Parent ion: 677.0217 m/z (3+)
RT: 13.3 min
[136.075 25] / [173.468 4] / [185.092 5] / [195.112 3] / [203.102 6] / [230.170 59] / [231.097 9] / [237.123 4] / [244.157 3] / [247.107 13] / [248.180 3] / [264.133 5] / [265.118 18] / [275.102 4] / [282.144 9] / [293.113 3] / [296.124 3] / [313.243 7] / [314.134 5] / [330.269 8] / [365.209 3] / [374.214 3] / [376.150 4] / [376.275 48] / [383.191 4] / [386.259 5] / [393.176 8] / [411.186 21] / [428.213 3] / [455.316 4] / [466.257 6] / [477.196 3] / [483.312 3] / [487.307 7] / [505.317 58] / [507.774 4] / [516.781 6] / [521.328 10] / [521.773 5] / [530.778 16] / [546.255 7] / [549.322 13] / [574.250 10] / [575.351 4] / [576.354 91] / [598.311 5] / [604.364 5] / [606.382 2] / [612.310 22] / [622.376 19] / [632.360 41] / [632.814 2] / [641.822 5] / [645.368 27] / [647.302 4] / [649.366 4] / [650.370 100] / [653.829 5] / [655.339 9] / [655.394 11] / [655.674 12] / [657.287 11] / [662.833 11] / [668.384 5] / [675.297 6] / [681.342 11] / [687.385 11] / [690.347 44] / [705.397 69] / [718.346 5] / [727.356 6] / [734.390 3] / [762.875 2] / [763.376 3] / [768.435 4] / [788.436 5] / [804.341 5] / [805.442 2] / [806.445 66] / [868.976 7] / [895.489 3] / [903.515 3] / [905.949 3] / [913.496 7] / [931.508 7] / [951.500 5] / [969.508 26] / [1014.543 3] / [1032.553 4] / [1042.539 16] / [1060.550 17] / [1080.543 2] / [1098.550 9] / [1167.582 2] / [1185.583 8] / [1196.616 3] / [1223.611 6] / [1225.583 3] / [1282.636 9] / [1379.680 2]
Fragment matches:
mz,ion
376.275,y1 +K[+229.1629]
505.317,y2 +E
576.354,y3 +A
705.397,y4 +E
806.445,y5 +T
969.508,y6 +Y
1098.550,y7 +E
1185.583,y8 +S
1282.636,y9 +P
641.822,y9++
1379.680,y10 +P
690.347,y10++
868.976,y11++ +K[+229.1629]
293.113,b2 +EY
650.370,b3 +K[+229.1629]
374.214,b4++ +P
931.508,b6 +PS
466.257,b6++
1060.550,b7 +E
530.778,b7++
1223.611,b8 +Y
612.310,b8++
662.833,b9++ +T
727.356,b10++ +E
762.875,b11++ +A
487.307,y2-H2O
244.157,y2-H2O++
687.385,y4-H2O
788.436,y5-H2O
951.500,y6-H2O
1080.543,y7-H2O
1167.582,y8-H2O
632.814,y9-H2O++
681.342,y10-H2O++
275.102,b2-H2O
632.360,b3-H2O
365.209,b4-H2O++
913.496,b6-H2O
1042.539,b7-H2O
521.773,b7-H2O++
653.829,b9-H2O++
718.346,b10-H2O++
265.118,a2
622.376,a3
903.515,a6
1032.553,a7
185.092,int(PS)
195.112,int(PP)
203.102,int(TE-CO)
231.097,int(TE)
264.133,int(PPS-H2O)
282.144,int(PPS)
296.124,int(PSE-H2O)
314.134,int(PSE)
411.186,int(PPSE)
455.316,int(K[+229.1629]P)
477.196,int(PSEY)
521.328,int(YK[+229.1629])
574.250,int(PPSEY)
675.297,int(PPSEYT)
136.075,imm. Y
230.170,cleaved tag
763.376,b11++ isotope
Likeliest peptide: EYK[+229.1629]PPSEYTEAEK[+229.1629]
Match probability: 99%
PTMs: a TMT 6/10/11-plex tag on K3 and a TMT 6/10/11-plex tag on K13 | Elemental formula: C86[13C]8H143N17[15N]2O30 | Calculated monoisotopic mass: 2028.0457 Da | Bond coverage: 11 of 12 | Species: Chaetomium thermophilum | Neutral mass: 2028.043 Da

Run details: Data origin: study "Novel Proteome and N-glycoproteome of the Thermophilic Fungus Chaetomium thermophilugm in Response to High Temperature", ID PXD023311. Species of origin: Thermochaetoides thermophila. Experimental condition: strain: CGMCC 3.17990; material: mycelium; medium: CCM medium; time: 3 days growth; temperature: 30, 50 and 55 °C mixed in one TMT set; fraction: 1. Protease for the digest: trypsin. Acquisition: HCD on Q Exactive Plus.